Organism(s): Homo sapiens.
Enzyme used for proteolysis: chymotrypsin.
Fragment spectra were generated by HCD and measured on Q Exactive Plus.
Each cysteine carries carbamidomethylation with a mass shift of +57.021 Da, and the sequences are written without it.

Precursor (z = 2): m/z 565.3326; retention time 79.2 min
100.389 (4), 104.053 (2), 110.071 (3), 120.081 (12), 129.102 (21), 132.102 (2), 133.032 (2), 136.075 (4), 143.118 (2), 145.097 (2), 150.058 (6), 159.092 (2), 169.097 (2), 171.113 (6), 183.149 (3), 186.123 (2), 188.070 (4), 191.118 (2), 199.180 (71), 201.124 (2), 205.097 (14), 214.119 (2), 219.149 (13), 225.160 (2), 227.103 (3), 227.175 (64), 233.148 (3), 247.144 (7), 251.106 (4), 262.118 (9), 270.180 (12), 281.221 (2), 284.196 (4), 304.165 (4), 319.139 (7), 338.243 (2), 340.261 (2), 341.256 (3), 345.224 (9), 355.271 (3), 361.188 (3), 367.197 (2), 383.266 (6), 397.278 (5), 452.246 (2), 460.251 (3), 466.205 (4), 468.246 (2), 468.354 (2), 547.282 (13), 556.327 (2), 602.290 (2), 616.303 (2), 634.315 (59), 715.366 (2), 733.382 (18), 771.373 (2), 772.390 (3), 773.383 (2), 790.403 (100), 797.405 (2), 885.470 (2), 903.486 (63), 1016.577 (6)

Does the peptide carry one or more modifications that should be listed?
No, none.

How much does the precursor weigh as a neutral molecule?
The m/z less the proton mass (1.00728), all multiplied by 2, is 1128.651 Da.

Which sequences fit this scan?
1) LLIGVSSDRGL: 99%

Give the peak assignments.
132.102 y1 +L | 345.224 y3 +RG | 460.251 y4 +D | 547.282 y5 +S | 634.315 y6 +S | 733.382 y7 +V | 367.197 y7++ | 790.403 y8 +G | 903.486 y9 +I | 452.246 y9++ | 1016.577 y10 +L | 227.175 b2 +LL | 340.261 b3 +I | 397.278 b4 +G | 171.113 y2-H2O | 616.303 y6-H2O | 715.366 y7-H2O | 772.390 y8-H2O | 773.383 y8-NH3 | 885.470 y9-H2O | 199.180 a2 | 556.327 parent-H2O++ | 270.180 int(IGV) | 284.196 int(LIG) | 383.266 int(LIGV)

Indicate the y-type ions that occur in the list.
y1, y3, y4, y5, y6, y7, y8, y9 and y10.

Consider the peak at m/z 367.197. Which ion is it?
At m/z 367.197 the ion is y7++, which denotes the last 7 residues (VSSDRGL), charge 2+.

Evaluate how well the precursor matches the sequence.
Using the theoretical m/z of 565.3324, one obtains an error of +0.3 ppm.

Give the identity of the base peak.
That's y8 at m/z 790.403, in other words the last 8 residues (GVSSDRGL), charge 1+.